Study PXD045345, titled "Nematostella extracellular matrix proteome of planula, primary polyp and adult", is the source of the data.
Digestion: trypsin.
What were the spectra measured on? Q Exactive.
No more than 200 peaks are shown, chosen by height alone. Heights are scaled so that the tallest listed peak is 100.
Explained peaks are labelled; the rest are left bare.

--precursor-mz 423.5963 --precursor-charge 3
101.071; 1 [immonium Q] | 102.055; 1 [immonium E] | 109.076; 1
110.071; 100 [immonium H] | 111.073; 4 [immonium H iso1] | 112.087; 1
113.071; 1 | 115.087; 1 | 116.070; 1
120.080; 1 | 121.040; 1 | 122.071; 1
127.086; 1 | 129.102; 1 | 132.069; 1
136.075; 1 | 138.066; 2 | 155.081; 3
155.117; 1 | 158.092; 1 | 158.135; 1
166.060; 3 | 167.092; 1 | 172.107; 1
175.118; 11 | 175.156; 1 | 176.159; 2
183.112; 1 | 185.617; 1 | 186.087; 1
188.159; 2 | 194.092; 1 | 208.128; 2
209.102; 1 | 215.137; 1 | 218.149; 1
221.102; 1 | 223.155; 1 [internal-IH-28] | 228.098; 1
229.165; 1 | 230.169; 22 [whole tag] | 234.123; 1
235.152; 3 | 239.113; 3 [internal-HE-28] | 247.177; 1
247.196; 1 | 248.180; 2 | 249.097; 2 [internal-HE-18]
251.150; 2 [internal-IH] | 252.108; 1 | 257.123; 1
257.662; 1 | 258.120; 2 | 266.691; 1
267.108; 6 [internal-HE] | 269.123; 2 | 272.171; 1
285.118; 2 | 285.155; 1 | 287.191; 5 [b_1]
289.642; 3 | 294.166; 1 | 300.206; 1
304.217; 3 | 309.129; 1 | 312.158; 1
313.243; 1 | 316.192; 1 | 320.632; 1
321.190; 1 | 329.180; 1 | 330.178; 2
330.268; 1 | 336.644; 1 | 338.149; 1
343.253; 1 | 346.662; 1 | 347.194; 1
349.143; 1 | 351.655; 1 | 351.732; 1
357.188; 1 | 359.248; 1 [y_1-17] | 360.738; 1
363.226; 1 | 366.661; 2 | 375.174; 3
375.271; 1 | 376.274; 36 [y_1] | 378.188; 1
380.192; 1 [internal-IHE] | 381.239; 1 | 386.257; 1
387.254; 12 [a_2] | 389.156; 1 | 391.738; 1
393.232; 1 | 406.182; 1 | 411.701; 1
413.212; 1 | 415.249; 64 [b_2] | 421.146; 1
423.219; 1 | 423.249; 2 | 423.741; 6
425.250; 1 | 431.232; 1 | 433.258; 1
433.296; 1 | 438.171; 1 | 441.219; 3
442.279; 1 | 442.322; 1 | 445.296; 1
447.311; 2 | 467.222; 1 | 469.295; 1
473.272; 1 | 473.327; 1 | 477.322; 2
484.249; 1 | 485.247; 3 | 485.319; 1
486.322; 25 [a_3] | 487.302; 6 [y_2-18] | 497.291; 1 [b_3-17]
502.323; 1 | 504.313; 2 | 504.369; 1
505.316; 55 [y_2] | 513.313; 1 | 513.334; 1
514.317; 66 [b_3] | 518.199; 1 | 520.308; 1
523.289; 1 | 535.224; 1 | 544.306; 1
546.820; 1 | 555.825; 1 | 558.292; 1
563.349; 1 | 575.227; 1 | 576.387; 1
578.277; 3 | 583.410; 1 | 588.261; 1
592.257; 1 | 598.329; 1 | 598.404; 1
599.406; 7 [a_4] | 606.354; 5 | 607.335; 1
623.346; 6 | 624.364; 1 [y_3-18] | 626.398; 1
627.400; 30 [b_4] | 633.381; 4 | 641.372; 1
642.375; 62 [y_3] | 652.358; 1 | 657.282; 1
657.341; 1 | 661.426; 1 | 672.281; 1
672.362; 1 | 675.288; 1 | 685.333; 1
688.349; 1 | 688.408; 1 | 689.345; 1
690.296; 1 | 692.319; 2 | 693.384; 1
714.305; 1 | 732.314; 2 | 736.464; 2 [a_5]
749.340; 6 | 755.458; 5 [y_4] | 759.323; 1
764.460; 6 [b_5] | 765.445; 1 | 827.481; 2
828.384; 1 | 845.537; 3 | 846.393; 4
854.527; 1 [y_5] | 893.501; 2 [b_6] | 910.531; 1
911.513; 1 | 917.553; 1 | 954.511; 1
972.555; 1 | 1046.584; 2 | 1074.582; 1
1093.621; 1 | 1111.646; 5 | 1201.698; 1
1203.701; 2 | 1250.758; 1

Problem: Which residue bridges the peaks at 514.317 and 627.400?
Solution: The spacing of 113.083 matches leucine or isoleucine (L/I), whose residue mass is 113.084.

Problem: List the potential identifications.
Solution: {"[TMT6plex]-GQVIHEK[TMT6plex]": 0.99}

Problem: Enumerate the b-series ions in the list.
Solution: b1, b2, b3, b4, b5 and b6.

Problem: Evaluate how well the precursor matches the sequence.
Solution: Since the calculated m/z is 423.5957, the error works out to +1.3 ppm.